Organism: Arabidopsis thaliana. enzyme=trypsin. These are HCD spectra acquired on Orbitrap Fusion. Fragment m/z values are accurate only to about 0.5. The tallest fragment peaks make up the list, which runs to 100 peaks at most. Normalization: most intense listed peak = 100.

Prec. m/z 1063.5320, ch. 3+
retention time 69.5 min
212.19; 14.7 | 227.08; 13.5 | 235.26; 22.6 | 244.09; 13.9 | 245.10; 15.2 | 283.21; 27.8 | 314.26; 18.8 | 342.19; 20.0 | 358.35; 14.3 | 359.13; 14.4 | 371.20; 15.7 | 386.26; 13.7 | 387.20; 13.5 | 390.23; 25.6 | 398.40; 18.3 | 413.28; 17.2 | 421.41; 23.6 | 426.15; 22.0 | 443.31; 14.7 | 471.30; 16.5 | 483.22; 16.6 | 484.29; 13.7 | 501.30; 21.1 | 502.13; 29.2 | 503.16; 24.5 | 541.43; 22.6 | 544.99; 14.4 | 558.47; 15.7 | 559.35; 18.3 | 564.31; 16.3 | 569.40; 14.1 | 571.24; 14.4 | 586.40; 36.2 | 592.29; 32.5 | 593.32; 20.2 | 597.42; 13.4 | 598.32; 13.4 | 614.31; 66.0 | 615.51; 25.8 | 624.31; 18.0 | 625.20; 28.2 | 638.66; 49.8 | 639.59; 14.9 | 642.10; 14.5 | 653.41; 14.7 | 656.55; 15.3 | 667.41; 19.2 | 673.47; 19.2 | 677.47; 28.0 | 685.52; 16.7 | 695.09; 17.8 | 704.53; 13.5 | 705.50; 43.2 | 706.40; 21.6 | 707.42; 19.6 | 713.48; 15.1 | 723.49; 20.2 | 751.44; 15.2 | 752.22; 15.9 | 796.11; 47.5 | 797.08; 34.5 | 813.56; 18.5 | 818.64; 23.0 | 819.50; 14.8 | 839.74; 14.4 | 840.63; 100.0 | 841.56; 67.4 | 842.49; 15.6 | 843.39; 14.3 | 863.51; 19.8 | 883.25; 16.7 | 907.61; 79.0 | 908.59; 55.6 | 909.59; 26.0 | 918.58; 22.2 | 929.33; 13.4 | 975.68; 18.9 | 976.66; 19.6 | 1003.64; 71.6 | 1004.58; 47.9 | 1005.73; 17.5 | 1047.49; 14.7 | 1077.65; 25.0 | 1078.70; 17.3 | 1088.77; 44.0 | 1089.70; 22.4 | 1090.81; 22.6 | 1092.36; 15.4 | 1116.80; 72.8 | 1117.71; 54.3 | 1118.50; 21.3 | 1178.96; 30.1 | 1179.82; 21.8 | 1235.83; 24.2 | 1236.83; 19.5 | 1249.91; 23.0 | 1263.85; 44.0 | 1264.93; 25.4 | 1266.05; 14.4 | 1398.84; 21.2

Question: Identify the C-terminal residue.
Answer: A, alanine.

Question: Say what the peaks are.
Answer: 673.47: y6, 796.11: y15^2, 839.74: b14-H2O^2 or b22^3, 840.63: b7, 841.56: b7 M+1, 907.61: y8, 908.59: y8 M+1, 975.68: a8, 1003.64: b8, 1004.58: b8 M+1, 1077.65: y10, 1078.70: y10 M+1, 1088.77: a9, 1116.80: b9, 1117.71: b9 M+1, 1178.96: y11, 1179.82: y11 M+1, 1235.83: a10, 1249.91: y12 or b22-H2O^2, 1263.85: b10, 1264.93: b10 M+1

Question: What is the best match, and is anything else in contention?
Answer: RTENLPEYIFYDGPPFATGLPHYGHILA
How sure: 0.99
Alternative assignments: -

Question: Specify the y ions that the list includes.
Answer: y6, y8, y10, y11 and y15.

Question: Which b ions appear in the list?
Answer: b7, b8, b9 and b10.